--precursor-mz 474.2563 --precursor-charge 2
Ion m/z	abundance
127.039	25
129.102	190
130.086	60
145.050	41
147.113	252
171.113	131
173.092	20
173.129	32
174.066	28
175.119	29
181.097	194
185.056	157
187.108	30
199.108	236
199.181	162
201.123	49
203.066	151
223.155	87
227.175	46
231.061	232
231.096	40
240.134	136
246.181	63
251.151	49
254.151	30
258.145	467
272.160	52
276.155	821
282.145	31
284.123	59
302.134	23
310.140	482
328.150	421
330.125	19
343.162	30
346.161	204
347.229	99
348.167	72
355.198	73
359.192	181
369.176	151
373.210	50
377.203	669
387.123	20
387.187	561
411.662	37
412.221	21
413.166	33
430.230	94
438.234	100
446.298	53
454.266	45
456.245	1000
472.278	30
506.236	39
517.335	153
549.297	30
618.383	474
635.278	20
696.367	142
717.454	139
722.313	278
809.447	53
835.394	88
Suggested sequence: DDVTAVTVK - very strong, 99%
Monoisotopic mass: 946.4971 Da; Mass error: +1.0 ppm; Matched intensity: 20%; Bond coverage: 7 of 8; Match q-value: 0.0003; From protein: 1,3-beta-glucanosyltransferase (AO090701000389, Q2U8L0); Protein positions: 27-35; Neutral mass: 946.498 Da; Order not shown by the fragments: none
Assigned peaks:
- 129.102: y1-H2O
- 130.086: y1-NH3
- 147.113: y1
- 203.066: a2
- 231.061: b2
- 246.181: y2
- 302.134: a3
- 347.229: y3
- 413.166: b4-H2O
- 446.298: y4
- 517.335: y5
- 618.383: y6
- 717.454: y7

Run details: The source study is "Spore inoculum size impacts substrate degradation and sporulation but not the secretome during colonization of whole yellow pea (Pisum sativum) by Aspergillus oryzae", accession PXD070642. The study's record names Lathyrus oleraceus and Aspergillus oryzae RIB40. Recorded for this sample: material: aqueous extract of colonized pea; time: 7 days; medium: whole yellow pea (solid-state fermentation). Digestion was done with trypsin. The mass spectrometer used for acquisition was Orbitrap Exploris 480.